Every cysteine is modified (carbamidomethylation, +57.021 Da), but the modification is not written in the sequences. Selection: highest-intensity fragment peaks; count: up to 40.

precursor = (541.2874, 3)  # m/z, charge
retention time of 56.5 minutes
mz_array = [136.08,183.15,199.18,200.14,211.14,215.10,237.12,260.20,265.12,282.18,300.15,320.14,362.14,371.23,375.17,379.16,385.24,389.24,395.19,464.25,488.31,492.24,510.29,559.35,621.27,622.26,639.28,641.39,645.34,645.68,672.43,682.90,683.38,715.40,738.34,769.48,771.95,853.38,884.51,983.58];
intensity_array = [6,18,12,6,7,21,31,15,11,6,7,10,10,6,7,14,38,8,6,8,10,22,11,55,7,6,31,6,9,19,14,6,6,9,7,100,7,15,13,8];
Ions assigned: 260.20: y(2)+ | 389.24: y(3)+ | 488.31: y(4)+ | 559.35: y(5)+ | 672.43: y(6)+ | 769.48: y(7)+ | 385.24: y(7)++ | 884.51: y(8)+ | 983.58: y(9)+ | 265.12: b(2)+ | 379.16: b(3)+ | 492.24: b(4)+ | 639.28: b(5)+ | 738.34: b(6)+ | 853.38: b(7)+ | 371.23: y(3)-H2O+ | 362.14: b(3)-NH3+ | 621.27: b(5)-H2O+ | 622.26: b(5)-NH3+ | 237.12: a(2)+ | 464.25: a(4)+ | 183.15: internal-PI-CO | 211.14: internal-PI | 215.10: internal-VD | 282.18: internal-PIA | 300.15: internal-AVE | 375.17: internal-NIM(ox) | 510.29: internal-PIAVE | 136.08: imm(Y)
Peptide: TYNIM(ox)VDPIAVEIK - very high, 99%
PTMs: oxidation on M5
Formula: C73H120N16O23S
Monoisotopic mass: 1620.8433 Da
Matched intensity: 84%
Bond coverage: 11 of 13
Source protein: Chromosome condensation protein dpy-27 (dpy-27, P48996)
Neutral mass: 1620.840 Da
Order not fixed by the main ion series: T1-Y2, I13-K14

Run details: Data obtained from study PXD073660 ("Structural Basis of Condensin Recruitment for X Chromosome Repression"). Source organism: Caenorhabditis elegans. Conditions of this sample: treatment: BS3 cross-linking; dose: 0.5 mM BS3; extract: in-gel trypsin digest of cross-linked bands. The digestion used trypsin. Note that the instrument was Orbitrap Ascend.